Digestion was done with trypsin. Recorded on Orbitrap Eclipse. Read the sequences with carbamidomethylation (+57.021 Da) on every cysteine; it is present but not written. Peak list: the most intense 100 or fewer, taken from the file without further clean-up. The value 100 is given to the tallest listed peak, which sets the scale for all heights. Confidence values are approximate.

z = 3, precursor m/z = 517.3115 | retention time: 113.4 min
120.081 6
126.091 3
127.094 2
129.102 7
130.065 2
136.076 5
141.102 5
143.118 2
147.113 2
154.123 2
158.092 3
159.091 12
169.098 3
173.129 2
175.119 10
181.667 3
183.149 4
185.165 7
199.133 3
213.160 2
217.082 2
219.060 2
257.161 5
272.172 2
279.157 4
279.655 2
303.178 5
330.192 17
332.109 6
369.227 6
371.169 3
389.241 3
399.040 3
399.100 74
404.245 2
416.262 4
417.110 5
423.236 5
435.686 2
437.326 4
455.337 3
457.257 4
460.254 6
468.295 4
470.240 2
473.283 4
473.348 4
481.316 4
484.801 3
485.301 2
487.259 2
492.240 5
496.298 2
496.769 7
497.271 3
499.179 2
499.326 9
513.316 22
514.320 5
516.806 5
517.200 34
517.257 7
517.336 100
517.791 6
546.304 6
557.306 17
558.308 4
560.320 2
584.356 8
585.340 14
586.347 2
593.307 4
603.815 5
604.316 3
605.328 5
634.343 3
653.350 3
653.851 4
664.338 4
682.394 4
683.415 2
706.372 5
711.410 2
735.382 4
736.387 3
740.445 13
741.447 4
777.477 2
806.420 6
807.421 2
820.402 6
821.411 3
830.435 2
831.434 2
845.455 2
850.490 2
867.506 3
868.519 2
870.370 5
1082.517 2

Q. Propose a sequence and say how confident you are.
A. LKNGLNAVGVAPIAGR (confidence 0.99)

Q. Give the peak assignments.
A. 158.092 is y1-NH3, 175.119 is y1, 257.161 is y5++, 303.178 is y3, 416.262 is y4, 513.316 is y5, 514.320 is y5 isotope, 584.356 is y6, 683.415 is y7, 711.410 is b7, 740.445 is y8, 741.447 is y8 isotope, 867.506 is b9
Likely also present: ALEHAAAAAWPGVER, 3+, precursor 516.94. Ions: 460.254 is y4, 557.306 is y5, 593.307 is b6, 664.338 is b7, 735.382 is b8, 806.420 is b9